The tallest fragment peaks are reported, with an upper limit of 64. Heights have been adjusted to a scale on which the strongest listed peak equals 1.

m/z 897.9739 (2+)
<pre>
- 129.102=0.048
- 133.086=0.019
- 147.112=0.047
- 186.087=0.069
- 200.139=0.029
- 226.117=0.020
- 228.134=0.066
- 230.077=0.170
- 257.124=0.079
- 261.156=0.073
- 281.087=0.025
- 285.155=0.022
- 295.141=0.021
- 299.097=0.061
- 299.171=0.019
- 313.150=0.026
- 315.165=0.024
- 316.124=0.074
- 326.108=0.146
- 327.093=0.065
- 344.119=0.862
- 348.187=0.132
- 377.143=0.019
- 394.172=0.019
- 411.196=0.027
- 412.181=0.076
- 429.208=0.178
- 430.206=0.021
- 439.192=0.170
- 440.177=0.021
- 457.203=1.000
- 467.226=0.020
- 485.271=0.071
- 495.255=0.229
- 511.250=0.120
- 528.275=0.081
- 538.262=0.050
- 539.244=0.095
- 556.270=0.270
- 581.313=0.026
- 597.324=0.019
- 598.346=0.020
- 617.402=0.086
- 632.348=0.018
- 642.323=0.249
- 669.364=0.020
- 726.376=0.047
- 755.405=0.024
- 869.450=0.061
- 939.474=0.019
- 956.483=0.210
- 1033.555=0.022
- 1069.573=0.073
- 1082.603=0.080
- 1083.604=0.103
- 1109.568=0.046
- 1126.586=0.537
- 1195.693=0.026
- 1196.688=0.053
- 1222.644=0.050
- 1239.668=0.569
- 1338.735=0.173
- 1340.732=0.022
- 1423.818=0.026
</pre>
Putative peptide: D(cam)GNLVIGLSNIFFSNK, about even, 50% or (cam)-DGNLVIGLSNIFFSNK, less likely, 10% or something else, about even, 40%
The fragments leave the site open.
Precursor neutral mass: 1793.933 Da
Annotated peaks (top candidate):
<pre>
- 129.102=0.048 [y1-18]
- 133.086=0.019 [?]
- 147.112=0.047 [y1]
- 186.087=0.069 [?]
- 200.139=0.029 [internal NL-28]
- 226.117=0.020 [?]
- 228.134=0.066 [internal NL]
- 230.077=0.170 [b2]
- 257.124=0.079 [?]
- 261.156=0.073 [y2]
- 281.087=0.025 [?]
- 285.155=0.022 [internal GNL]
- 295.141=0.021 [internal FF]
- 299.097=0.061 [?]
- 299.171=0.019 [?]
- 313.150=0.026 [?]
- 315.165=0.024 [internal LSN]
- 316.124=0.074 [a3]
- 326.108=0.146 [b3-18]
- 327.093=0.065 [b3-17]
- 344.119=0.862 [b3]
- 348.187=0.132 [y3]
- 377.143=0.019 [?]
- 394.172=0.019 [?]
- 411.196=0.027 [?]
- 412.181=0.076 [?]
- 429.208=0.178 [a4]
- 430.206=0.021 [?]
- 439.192=0.170 [b4-18]
- 440.177=0.021 [b4-17]
- 457.203=1.000 [b4]
- 467.226=0.020 [?]
- 485.271=0.071 [?]
- 495.255=0.229 [y4]
- 511.250=0.120 [?]
- 528.275=0.081 [a5]
- 538.262=0.050 [b5-18]
- 539.244=0.095 [b5-17]
- 556.270=0.270 [b5]
- 581.313=0.026 [?]
- 597.324=0.019 [?]
- 598.346=0.020 [?]
- 617.402=0.086 [?]
- 632.348=0.018 [?]
- 642.323=0.249 [y5]
- 669.364=0.020 [?]
- 726.376=0.047 [b7]
- 755.405=0.024 [y6]
- 869.450=0.061 [y7]
- 939.474=0.019 [?]
- 956.483=0.210 [y8]
- 1033.555=0.022 [?]
- 1069.573=0.073 [y9]
- 1082.603=0.080 [?]
- 1083.604=0.103 [?]
- 1109.568=0.046 [y10-17]
- 1126.586=0.537 [y10]
- 1195.693=0.026 [?]
- 1196.688=0.053 [?]
- 1222.644=0.050 [y11-17]
- 1239.668=0.569 [y11]
- 1338.735=0.173 [y12]
- 1340.732=0.022 [?]
- 1423.818=0.026 [?]
</pre>

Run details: Recorded for this sample: organism: Helicobacter pylori. The protease used was trypsin.